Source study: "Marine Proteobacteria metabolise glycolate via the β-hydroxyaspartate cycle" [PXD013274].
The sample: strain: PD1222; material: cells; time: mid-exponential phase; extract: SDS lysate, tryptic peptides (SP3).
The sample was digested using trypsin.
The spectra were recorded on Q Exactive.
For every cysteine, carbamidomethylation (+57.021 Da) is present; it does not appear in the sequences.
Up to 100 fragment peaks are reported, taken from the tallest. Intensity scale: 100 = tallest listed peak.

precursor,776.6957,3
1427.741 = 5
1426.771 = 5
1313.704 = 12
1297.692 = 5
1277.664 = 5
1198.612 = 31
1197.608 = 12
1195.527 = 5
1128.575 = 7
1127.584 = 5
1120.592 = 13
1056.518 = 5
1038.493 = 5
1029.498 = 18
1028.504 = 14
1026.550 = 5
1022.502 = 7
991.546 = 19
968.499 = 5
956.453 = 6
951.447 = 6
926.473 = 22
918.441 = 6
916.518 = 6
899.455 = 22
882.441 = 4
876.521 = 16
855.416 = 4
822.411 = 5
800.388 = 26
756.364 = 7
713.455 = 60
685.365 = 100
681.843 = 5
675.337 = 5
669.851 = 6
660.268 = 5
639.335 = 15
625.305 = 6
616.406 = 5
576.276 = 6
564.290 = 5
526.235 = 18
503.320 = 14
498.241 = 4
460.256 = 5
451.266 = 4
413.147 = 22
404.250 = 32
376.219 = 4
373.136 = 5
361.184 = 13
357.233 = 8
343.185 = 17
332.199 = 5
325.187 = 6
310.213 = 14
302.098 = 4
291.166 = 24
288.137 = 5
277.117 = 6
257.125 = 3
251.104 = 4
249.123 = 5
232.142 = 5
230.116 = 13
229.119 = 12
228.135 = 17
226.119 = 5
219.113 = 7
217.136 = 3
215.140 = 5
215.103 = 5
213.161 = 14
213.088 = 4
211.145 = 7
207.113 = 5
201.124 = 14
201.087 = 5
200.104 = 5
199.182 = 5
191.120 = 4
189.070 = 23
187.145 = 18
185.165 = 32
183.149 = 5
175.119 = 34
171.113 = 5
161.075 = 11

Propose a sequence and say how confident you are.
1) GMVDGEAFEGGSAEDYPLVLGSK (prob. 0.99)

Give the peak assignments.
a2 161.075
b2 189.070
b3 288.137
y3 291.166
int DGE 302.098
int PLV 310.213
y7^2 357.233
int DGEA 373.136
y4 404.250
y5 503.320
y6 616.406
b7 660.268
y7 713.455
y8 876.521
y9 991.546
y10 1120.592
Probably co-isolated: VLWSLHTMTGAVEVDPQVADR [z=3] - y1 175.119, b2 213.161, y3 361.184, y6 685.365, y7 800.388, y8 899.455, b8 968.499, y9 1028.504, b11 1197.608, y11 1198.612